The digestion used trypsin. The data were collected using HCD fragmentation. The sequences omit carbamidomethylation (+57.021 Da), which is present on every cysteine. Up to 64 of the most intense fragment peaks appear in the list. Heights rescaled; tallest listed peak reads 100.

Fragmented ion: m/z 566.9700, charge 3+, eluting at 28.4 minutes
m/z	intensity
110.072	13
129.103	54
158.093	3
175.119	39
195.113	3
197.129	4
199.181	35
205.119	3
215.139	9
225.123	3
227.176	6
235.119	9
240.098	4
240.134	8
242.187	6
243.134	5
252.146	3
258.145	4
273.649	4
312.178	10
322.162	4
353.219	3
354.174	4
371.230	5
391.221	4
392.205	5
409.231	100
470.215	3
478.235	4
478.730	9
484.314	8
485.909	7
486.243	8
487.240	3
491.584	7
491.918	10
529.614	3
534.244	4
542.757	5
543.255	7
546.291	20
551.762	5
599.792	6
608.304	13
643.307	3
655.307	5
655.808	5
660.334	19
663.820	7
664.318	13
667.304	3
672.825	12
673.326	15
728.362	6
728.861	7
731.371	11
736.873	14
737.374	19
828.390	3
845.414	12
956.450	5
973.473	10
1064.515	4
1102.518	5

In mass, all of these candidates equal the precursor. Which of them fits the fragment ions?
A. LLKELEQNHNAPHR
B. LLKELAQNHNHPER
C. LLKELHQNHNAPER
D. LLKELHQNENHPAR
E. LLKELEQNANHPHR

Answer: E
Totals of matched b and y ions: 15 for A, 8 for B, 8 for C, 8 for D and 18 for E.

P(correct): 90%
Ions assigned: {"y1": 175.119, "y2": 312.178, "y3": 409.231, "y3^2": 205.119, "y4": 546.291, "y4^2": 273.649, "y5": 660.334, "y6": 731.371, "y7": 845.414, "y8": 973.473, "y8^2": 487.240, "y9": 1102.518, "y9^2": 551.762, "y10^2": 608.304, "y11^2": 672.825, "y12^2": 736.873, "y12^3": 491.584, "b2": 227.176, "b4": 484.314, "y1-17": 158.093, "y3-18": 391.221, "y3-17": 392.205, "y5-17": 643.307, "y7-17": 828.390, "y8-17": 956.450, "y8-17^2": 478.730, "y9-18^2": 542.757, "y10-17^2": 599.792, "y11-18^2": 663.820, "y11-17^2": 664.318, "y12-17^2": 728.362, "a2": 199.181, "internal EL-28": 215.139, "internal EL-18": 225.123, "internal HP": 235.119, "internal KE-18": 240.134, "internal LK": 242.187, "internal EL": 243.134, "internal KE": 258.145, "internal LKE-18": 353.219, "internal LKE": 371.230, "imm. H": 110.072, "y12^3+i": 491.918, "y9-18^2+i": 543.255, "y11^2+i": 673.326, "y12-17^2+i": 728.861, "y12^2+i": 737.374}